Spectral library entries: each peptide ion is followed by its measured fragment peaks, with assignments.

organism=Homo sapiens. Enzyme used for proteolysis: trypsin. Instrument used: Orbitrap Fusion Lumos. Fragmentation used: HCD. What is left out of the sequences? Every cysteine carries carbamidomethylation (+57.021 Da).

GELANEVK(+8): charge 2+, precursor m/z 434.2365
110.071 [9]
124.039 [9]
136.075 [5]
137.103 [7]
137.116 [9] = y1-18
141.065 [47]
142.049 [2]
155.127 [16] = y1
157.133 [7] = internal LA-28
159.076 [69] = a2
170.044 [4]
175.118 [4]
185.128 [8] = internal LA
186.087 [8] = internal AN
187.071 [51] = b2
197.128 [7]
209.103 [2]
215.139 [2]
216.097 [2] = internal NE-28
226.082 [3] = internal NE-18
236.184 [3] = y2-18
244.092 [17] = internal NE
254.149 [3]
254.195 [28] = y2
258.193 [4]
298.103 [4]
299.171 [8] = internal LAN
300.156 [7] = b3
315.130 [27] = internal ANE
341.205 [4] = y6(2+)
343.161 [10] = internal NEV
365.228 [10] = y3-18
365.667 [2]
369.177 [4]
374.672 [3]
383.239 [7] = y3
386.204 [3]
397.173 [5]
400.219 [5]
409.219 [6]
410.204 [2]
411.188 [3]
414.199 [9] = internal ANEV
416.719 [2]
428.214 [24] = internal ELAN
480.254 [6] = y4-17
480.320 [3]
482.271 [20]
497.282 [36] = y4
510.258 [2]
524.248 [3]
527.283 [5]
551.293 [6] = y5-17
553.310 [8]
567.319 [4]
568.319 [100] = y5
583.364 [4]
611.277 [11]
611.363 [6]
663.394 [2] = y6-18
664.378 [3] = y6-17
680.403 [3]
681.403 [88] = y6
792.435 [3] = y7-18
Estimated probability: 99%

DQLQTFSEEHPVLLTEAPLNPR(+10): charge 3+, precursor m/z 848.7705
120.081 [14] = F immonium
129.102 [12]
133.061 [17]
136.076 [24]
137.117 [11]
147.113 [7]
197.129 [9] = internal PV
201.123 [8]
210.026 [9]
226.082 [8] = b2-18
227.067 [12] = b2-17
228.135 [7] = internal LN
242.114 [9]
242.151 [11] = internal QL
244.094 [98] = b2
260.124 [9]
282.182 [7] = y2
312.164 [12]
325.189 [7] = internal PLN
345.214 [7]
357.178 [22] = b3
370.108 [14]
441.147 [14]
571.321 [17]
606.363 [34] = y5
677.402 [19] = y6
706.436 [10]
716.448 [22]
724.927 [7]
731.308 [11]
733.924 [11] = y13(2+)
806.441 [16] = y7
870.489 [8]
900.576 [8]
906.485 [22] = y16(2+)
907.491 [40] = y8
917.463 [7]
927.437 [7]
972.469 [9]
980.019 [31] = y17(2+)
999.519 [10]
1020.574 [29] = y9
1021.561 [11]
1022.043 [7]
1030.544 [63] = y18(2+)
1040.523 [7]
1077.064 [7]
1077.556 [11]
1085.565 [16] = y19-18(2+)
1086.061 [35] = y19-17(2+)
1094.571 [37] = y19(2+)
1095.553 [7]
1098.586 [9]
1120.647 [7]
1133.650 [25] = y10
1142.107 [8] = y20-18(2+)
1142.592 [7] = y20-17(2+)
1151.116 [37] = y20(2+)
1153.594 [9]
1168.563 [9]
1232.720 [10] = y11
1281.649 [7]
1329.784 [100] = y12
1466.839 [10] = y13
Estimated probability: 99%

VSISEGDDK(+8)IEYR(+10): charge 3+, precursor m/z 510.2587
110.071 [21]
116.070 [16]
120.080 [37]
129.102 [19]
136.075 [46] = Y immonium
137.116 [17]
159.113 [34] = a2
161.092 [11]
169.133 [14]
173.128 [51]
174.054 [16]
175.119 [13]
178.053 [34]
180.049 [11]
185.127 [25] = y1
185.165 [24]
187.107 [30] = b2
189.087 [22]
197.128 [51]
201.123 [24]
210.025 [33]
212.021 [27]
217.082 [16]
240.098 [11]
275.125 [22]
298.211 [29]
312.192 [28]
328.141 [13]
348.191 [38] = y2
475.287 [17]
477.234 [19] = y3
507.255 [30] = y8(2+)
536.269 [17]
541.299 [37]
545.277 [13]
552.747 [14]
571.778 [18] = y9(2+)
590.318 [23] = y4
595.321 [12]
604.794 [11]
606.288 [12] = y10-18(2+)
613.804 [22]
615.294 [100] = y10(2+)
618.344 [14]
671.837 [53] = y11(2+)
691.324 [13]
694.353 [11]
700.330 [15]
704.363 [48]
715.352 [74] = y12(2+)
726.426 [19] = y5
763.388 [15]
764.392 [22]
781.413 [15]
807.388 [21]
841.450 [21] = y6
851.431 [30]
952.478 [48]
956.481 [11] = y7
1013.507 [40] = y8
1089.537 [35]
1142.549 [17] = y9
1226.602 [10]
1229.581 [41] = y10
Estimated probability: 99%

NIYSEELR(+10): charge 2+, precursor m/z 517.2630
120.081 [1]
129.103 [1]
136.076 [9] = Y immonium
141.103 [3]
143.118 [1]
155.118 [6]
175.120 [1]
183.113 [7]
185.128 [5] = y1
185.165 [3]
200.140 [64] = a2
228.135 [10] = b2
249.161 [1]
280.189 [1]
298.213 [7] = y2
391.202 [2] = b3
427.256 [4] = y3
465.236 [2]
500.239 [2]
509.190 [1] = internal YSEE
556.299 [5] = y4
604.288 [1]
625.315 [2] = y5-18
642.332 [2]
643.331 [28] = y5
720.401 [1]
788.379 [5] = y6-18
805.396 [6]
806.395 [100] = y6
820.362 [6]
864.438 [1]
919.476 [1] = y7
929.464 [12]
Estimated probability: 99%

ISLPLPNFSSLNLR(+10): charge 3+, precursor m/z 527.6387
112.112 [6]
120.080 [63] = F immonium
123.310 [5]
127.933 [4]
136.061 [7]
136.075 [4]
147.561 [4]
149.923 [12]
149.933 [8]
166.998 [6]
167.830 [5]
173.128 [24] = a2
175.071 [5] = internal SS
178.245 [14]
183.113 [10] = b2-18
183.149 [36] = internal LP-28
185.127 [15] = y1
201.123 [19] = b2
211.144 [31] = internal LP
212.103 [41] = internal PN
225.196 [17]
253.191 [11]
277.469 [6]
296.197 [21] = b3-18
298.176 [8] = y5-17(2+)
314.148 [8]
324.228 [8] = internal LPL
359.172 [7] = internal PNF
383.267 [7] = a4
393.250 [16] = b4-18
411.168 [6]
411.260 [14] = b4
412.256 [28] = y3
422.239 [8] = internal PLPN
428.198 [7]
496.353 [10] = a5
520.780 [9] = y9-17(2+)
524.345 [9] = b5
525.341 [42] = y4
529.289 [29] = y9(2+)
612.371 [100] = y5
663.380 [7]
665.388 [14]
665.899 [8]
699.404 [100] = y6
735.440 [8] = b7
846.472 [48] = y7
960.519 [31] = y8
1040.546 [12] = y9-17
1041.530 [8]
1057.568 [50] = y9
1160.425 [6]
Estimated probability: 99%